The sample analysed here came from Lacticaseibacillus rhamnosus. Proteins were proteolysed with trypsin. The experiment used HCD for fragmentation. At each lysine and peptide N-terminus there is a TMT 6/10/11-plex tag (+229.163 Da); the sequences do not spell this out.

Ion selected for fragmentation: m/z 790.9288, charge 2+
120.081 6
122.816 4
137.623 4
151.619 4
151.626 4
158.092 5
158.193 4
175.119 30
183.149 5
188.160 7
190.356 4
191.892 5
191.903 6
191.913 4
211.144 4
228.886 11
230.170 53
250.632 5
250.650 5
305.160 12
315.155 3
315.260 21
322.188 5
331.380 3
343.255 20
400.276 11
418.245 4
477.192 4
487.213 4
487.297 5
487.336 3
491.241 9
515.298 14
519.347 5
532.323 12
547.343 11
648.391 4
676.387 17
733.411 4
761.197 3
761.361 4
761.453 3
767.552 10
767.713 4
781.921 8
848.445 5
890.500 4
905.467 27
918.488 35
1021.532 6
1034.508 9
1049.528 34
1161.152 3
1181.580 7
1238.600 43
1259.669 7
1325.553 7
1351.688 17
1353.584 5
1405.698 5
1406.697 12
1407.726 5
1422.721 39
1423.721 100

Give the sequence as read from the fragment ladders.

With m/z 790.9288 and charge 2+, the precursor has a neutral mass of 1579.843 Da.

y ions, from the C-terminus, starting at water plus a proton (19.018):
y1 175.119: +156.101 = R
y2 322.188: +147.069 = F
y4 532.323: +210.135 = maybe L/I + P; order not shown
y 848.445: +316.122 = residues not identified by this step
y 905.467: +57.022 = G
y 1034.508: +129.041 = E
y 1181.580: +147.072 = F
y 1238.600: +57.020 = G
From the end of the y ladder to the whole peptide (MH+): 342.25 = L/I with the terminal +229.16

b ladder from the N-terminus, baseline proton = 1.007:
b1 343.255: +342.248 = L/I with the terminal +229.16
b2 400.276: +57.021 = G
b3 547.343: +147.067 = F
b4 676.387: +129.044 = E
b5 733.411: +57.024 = G
b7 918.488: +185.077 = maybe A + N, or G + Q; order not shown
b8 1049.528: +131.040 = M
b10 1259.669: +210.141 = maybe L/I + P; order not shown
Whole peptide (MH+, less water) minus the last b ion: 303.17 = maybe F + R; order not shown

These steps get as far as LGFEG[185.077 Da]M[210.141 Da]FR, leaving the gaps open. Each L may be isoleucine.

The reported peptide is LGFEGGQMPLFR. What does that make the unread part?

The gap of 185.077 is GQ, calculated 185.080.
The gap of 210.141 is PL, calculated 210.137.
Total: 1579.838 Da calculated, 1579.843 Da from the precursor.

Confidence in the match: confident
Fragment annotation: 120.081 is F immonium; 158.092 is y(1)-NH3; 175.119 is y(1); 183.149 is PL-CO internal; 211.144 is PL internal; 230.170 is tag ion; 305.160 is y(2)-NH3; 315.260 is a(1); 322.188 is y(2); 343.255 is b(1); 400.276 is b(2); 418.245 is y(3)-NH3; 515.298 is y(4)-NH3; 519.347 is a(3); 532.323 is y(4); 547.343 is b(3); 648.391 is a(4); 676.387 is b(4); 733.411 is b(5); 781.921 is precursor-H2O(2+); 848.445 is y(7); 905.467 is y(8); 918.488 is b(7); 1021.532 is a(8); 1034.508 is y(9); 1049.528 is b(8); 1181.580 is y(10); 1238.600 is y(11); 1259.669 is b(10)